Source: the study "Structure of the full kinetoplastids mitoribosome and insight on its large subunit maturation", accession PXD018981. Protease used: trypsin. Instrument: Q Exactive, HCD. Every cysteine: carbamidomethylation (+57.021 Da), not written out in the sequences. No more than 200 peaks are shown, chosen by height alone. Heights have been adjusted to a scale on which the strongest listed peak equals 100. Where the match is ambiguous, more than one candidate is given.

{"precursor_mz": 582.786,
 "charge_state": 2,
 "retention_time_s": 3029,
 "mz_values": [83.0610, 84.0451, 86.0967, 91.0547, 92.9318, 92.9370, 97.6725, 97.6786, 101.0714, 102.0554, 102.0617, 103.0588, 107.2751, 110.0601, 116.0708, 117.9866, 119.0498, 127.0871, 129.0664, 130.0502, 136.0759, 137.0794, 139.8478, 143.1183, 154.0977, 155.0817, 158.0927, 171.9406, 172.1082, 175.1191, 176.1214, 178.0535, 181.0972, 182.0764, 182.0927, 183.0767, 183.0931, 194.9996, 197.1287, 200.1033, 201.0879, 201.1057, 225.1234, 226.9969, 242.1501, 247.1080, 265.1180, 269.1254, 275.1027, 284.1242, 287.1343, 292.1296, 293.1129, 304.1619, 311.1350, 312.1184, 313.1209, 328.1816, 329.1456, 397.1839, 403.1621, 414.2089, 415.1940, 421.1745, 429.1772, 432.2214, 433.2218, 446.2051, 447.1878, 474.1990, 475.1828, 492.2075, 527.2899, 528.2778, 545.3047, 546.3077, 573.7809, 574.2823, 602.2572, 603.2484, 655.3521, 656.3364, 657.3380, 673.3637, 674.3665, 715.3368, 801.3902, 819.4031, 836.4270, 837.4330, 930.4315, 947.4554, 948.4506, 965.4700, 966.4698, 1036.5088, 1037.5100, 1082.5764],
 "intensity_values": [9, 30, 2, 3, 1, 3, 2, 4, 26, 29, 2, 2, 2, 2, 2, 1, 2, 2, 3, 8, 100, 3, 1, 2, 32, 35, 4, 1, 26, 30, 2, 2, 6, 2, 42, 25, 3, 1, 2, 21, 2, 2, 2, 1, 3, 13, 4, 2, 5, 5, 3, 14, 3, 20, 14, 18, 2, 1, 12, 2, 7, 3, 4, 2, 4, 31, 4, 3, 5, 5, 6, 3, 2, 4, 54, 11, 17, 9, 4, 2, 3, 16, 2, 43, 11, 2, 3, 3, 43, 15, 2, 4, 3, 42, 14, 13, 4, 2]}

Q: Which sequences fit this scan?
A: QAEYQLQER
Reliability: 99%

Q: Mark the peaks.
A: 84.0451 [immonium E-H2O], 86.0967 [immonium L/I], 101.0714 [a1], 102.0554 [immonium E], 103.0588 [immonium E+i], 136.0759 [immonium Y], 137.0794 [immonium Y+i], 158.0927 [y1-NH3], 172.1082 [a2], 175.1191 [y1], 176.1214 [y1+i], 182.0927 [b2-H2O], 183.0767 [b2-NH3], 200.1033 [b2], 201.0879 [int(AE)], 201.1057 [b2+i], 242.1501 [int(QL)], 265.1180 [int(EY-CO)], 275.1027 [int(EY-H2O)], 287.1343 [y2-NH3], 292.1296 [int(YQ)], 293.1129 [int(EY)], 304.1619 [y2], 311.1350 [b3-H2O], 312.1184 [b3-NH3], 313.1209 [b3-NH3+i], 328.1816 [y5-H2O²⁺], 329.1456 [b3], 403.1621 [int(EYQ-H2O)], 414.2089 [y3-H2O], 415.1940 [y3-NH3], 421.1745 [int(EYQ)], 432.2214 [y3], 433.2218 [y3+i], 474.1990 [b4-H2O], 475.1828 [b4-NH3], 492.2075 [b4], 527.2899 [y4-H2O], 528.2778 [y4-NH3], 545.3047 [y4], 546.3077 [y4+i], 573.7809 [prec-H2O²⁺], 574.2823 [prec-H2O²⁺+i], 602.2572 [b5-H2O], 655.3521 [y5-H2O], 656.3364 [y5-NH3], 657.3380 [y5-NH3+i], 673.3637 [y5], 674.3665 [y5+i], 715.3368 [b6-H2O], 819.4031 [y6-NH3], 836.4270 [y6], 837.4330 [y6+i], 947.4554 [y7-H2O], 948.4506 [y7-H2O+i], 965.4700 [y7], 966.4698 [y7+i], 1036.5088 [y8], 1037.5100 [y8+i]

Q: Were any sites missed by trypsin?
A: No missed cleavages.